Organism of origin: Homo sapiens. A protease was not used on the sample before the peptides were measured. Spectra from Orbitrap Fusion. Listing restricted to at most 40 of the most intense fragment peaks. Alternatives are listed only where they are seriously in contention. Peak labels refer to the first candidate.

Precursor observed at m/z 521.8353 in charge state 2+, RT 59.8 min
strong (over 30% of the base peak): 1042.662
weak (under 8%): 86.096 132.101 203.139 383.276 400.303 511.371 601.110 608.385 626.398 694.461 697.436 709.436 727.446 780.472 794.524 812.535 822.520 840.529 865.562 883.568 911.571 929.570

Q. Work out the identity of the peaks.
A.
y1	132.101
y2	203.139
b3	383.276
b4	511.371
b5	626.398
b6	727.446
b7	840.529
b8	911.571
b5-H2O	608.385
b6-H2O	709.436
b7-H2O	822.520
a7	812.535
a8	883.568
parent	1042.662
imm(L/I)	86.096

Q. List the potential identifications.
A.
* RLIKDTLAL - confident

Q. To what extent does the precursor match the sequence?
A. Since the calculated m/z is 521.8346, the error works out to +1.4 ppm.